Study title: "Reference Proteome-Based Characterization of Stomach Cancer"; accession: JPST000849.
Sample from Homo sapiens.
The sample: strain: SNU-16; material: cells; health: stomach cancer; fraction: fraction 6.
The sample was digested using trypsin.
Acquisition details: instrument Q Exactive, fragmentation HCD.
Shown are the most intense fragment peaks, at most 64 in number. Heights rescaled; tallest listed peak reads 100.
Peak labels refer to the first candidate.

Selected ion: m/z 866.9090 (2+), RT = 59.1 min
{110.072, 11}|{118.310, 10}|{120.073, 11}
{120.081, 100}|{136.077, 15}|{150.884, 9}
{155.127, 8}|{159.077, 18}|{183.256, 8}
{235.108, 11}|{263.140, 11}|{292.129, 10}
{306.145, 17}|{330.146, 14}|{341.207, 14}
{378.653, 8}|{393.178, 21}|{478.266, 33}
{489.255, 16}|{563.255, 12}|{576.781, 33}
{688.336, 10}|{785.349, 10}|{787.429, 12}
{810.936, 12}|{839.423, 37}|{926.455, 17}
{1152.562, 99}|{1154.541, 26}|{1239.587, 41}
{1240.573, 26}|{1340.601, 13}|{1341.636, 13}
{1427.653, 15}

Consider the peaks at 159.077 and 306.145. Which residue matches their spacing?
Taking the difference yields 147.068, in agreement with phenylalanine (F), residue mass 147.068.

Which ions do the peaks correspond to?
120.08 is imm(F) | 1152.56 is y9 | 1239.59 is y10 | 839.42 is y6 | 576.78 is y9++ | 478.27 is y3 | 393.18 is b4 | 159.08 is b2 | 926.46 is y7 | 306.15 is b3 | 1427.65 is y12 | 136.08 is imm(Y) | 341.21 is y2 | 235.11 is int(FS) | 110.07 is imm(H) | 292.13 is int(GFS) | 155.13 is y1

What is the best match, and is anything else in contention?
TGFSTSPESPYTHWK(+8) - high, 99%

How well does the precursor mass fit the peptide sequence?
The calculated value is m/z 866.9065, and the resulting error is +2.9 ppm.

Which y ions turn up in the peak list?
y1, y2, y3, y6, y7, y9, y10 and y12.

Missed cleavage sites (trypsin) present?
Zero.

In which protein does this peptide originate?
Protein arginine N-methyltransferase 1 (PRMT1, Q99873), residues 299 to 313.